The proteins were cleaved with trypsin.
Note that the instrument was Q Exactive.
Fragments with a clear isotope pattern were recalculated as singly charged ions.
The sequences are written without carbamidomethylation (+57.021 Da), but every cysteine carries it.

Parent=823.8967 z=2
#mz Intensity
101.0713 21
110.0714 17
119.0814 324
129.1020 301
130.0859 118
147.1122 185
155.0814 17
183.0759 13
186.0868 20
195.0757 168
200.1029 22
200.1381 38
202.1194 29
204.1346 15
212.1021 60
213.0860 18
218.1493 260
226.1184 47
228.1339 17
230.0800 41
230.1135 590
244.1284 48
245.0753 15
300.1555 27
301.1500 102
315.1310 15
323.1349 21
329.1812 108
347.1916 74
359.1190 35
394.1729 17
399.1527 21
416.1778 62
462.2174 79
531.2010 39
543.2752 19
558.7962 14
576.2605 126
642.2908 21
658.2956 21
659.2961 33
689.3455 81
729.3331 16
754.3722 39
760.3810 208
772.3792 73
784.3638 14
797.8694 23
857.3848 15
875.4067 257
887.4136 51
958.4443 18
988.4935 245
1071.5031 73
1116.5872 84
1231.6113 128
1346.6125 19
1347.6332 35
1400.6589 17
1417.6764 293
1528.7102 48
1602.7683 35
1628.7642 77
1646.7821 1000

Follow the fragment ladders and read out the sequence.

Precursor m/z = 823.8967, charge = 2+, neutral mass = 1645.779 Da.

In the y series, reading runs from the C-terminus and begins at water plus a proton (19.018):
y1 147.1122: +128.0944 = K
y2 218.1493: +71.0371 = A
y3 347.1916: +129.0423 = E
y4 462.2174: +115.0258 = D
y5 576.2605: +114.0431 = N
y6 689.3455: +113.0850 = L/I
y7 760.3810: +71.0355 = A
y8 875.4067: +115.0257 = D
y9 988.4935: +113.0868 = L/I
y10 1116.5872: +128.0937 = K
y11 1231.6113: +115.0241 = D
y 1417.6764: +186.0651 = tentatively W, or A + D, or E + G, order unknown
Step from the last y ion to MH+: 229.11 = tentatively Q + T, order unknown

Stepping through the b ions from the N-terminus, beginning from a proton (1.007):
b2 230.1135: +229.1062 = tentatively Q + T, order unknown
b3 301.1500: +71.0365 = A
b4 416.1778: +115.0278 = D
b5 531.2010: +115.0232 = D
b6 659.2961: +128.0951 = K
b7 772.3792: +113.0831 = L/I
b8 887.4136: +115.0344 = D
b9 958.4443: +71.0307 = A

Together the steps give [gap 229.1062]ADDKLDALNDEAK, with each open stretch written as its mass. Any L could be I.

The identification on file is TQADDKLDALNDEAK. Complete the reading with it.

TQ weighs 229.106, for the gap of 229.1062.
Total: 1645.780 Da calculated, 1645.779 Da from the precursor.

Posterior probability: 99%
Annotated peaks:
- 1646.7821: precursor
- 230.1135: b2
- 129.1020: y1-H2O
- 1417.6764: y13
- 218.1493: y2
- 875.4067: y8
- 988.4935: y9
- 760.3810: y7
- 147.1122: y1
- 1231.6113: y11
- 576.2605: y5
- 130.0859: y1-NH3
- 329.1812: y3-H2O
- 301.1500: b3
- 1116.5872: y10
- 689.3455: y6
- 462.2174: y4
- 347.1916: y3
- 772.3792: b7
- 416.1778: b4
- 212.1021: b2-H2O
- 887.4136: b8
- 1528.7102: y14-NH3
- 244.1284: int(DK)
- 531.2010: b5
- 754.3722: b7-H2O
- 200.1381: y2-H2O
- 359.1190: int(NDE)
- 659.2961: b6
- 202.1194: a2
- 300.1555: int(LDA)
- 200.1029: int(QA)
- 399.1527: b4-NH3
- 642.2908: b12-NH3++
- 101.0713: imm. Q
- 958.4443: b9
- 213.0860: b2-NH3
- 228.1339: int(LN)
- 1400.6589: y13-NH3
- 245.0753: int(DE)
- 315.1310: int(QAD)
- 558.7962: y10++